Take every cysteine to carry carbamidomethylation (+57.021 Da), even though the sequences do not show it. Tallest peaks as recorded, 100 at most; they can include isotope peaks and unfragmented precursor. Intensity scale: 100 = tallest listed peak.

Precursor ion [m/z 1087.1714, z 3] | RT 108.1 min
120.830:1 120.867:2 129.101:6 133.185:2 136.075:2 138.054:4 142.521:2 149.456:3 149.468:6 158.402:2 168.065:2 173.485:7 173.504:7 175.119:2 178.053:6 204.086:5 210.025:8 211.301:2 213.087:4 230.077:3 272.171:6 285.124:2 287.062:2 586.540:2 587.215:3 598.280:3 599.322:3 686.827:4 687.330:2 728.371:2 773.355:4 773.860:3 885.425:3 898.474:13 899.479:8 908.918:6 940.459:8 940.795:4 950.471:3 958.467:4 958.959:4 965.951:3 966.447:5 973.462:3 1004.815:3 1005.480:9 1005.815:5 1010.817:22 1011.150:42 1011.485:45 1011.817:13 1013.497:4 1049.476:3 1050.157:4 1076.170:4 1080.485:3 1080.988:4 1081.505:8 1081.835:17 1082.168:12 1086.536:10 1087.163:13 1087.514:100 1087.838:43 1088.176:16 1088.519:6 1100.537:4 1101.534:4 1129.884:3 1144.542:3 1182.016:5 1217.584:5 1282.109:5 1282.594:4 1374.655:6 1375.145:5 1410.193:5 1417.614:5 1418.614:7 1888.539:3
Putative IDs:
1. NDPDAGKEFEQIEQLKSDDSN[Deamidated]GIENNVPR (good)
PTMs: deamidation on N21
Molecular formula: C135H211N39O55
Monoisotopic mass: 3258.4913 Da
Precursor error: +0.3 ppm
Backbone bonds with an ion: 11 of 28
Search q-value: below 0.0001
Taxon: Mus musculus
Precursor neutral mass: 3258.492 Da
Identified fragments: 175.119 is y1, 230.077 is b2, 272.171 is y2, 598.280 is int. PDAGKE, 599.322 is y5, 728.371 is y6, 773.355 is y14²⁺, 773.860 is y14²⁺+i, 885.425 is y16-NH3²⁺, 898.474 is y8, 899.479 is y8+i, 958.467 is y17²⁺, 1010.817 is y27³⁺, 1011.150 is y27³⁺+i, 1011.485 is y27³⁺+2i, 1011.817 is y27³⁺+3i, 1013.497 is y9, 1080.485 is b19²⁺, 1080.988 is b19²⁺+i, 1081.505 is prec-NH3³⁺, 1081.835 is prec-NH3³⁺+i, 1082.168 is prec-NH3³⁺+2i, 1087.163 is prec³⁺, 1100.537 is y10, 1101.534 is y10+i, 1417.614 is y13, 1418.614 is y13+i

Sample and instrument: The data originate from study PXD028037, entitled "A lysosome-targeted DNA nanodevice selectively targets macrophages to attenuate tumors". Origin (species): Mus musculus. The proteins were cleaved with trypsin. The spectra come from Orbitrap Fusion Lumos, and fragmentation was by HCD.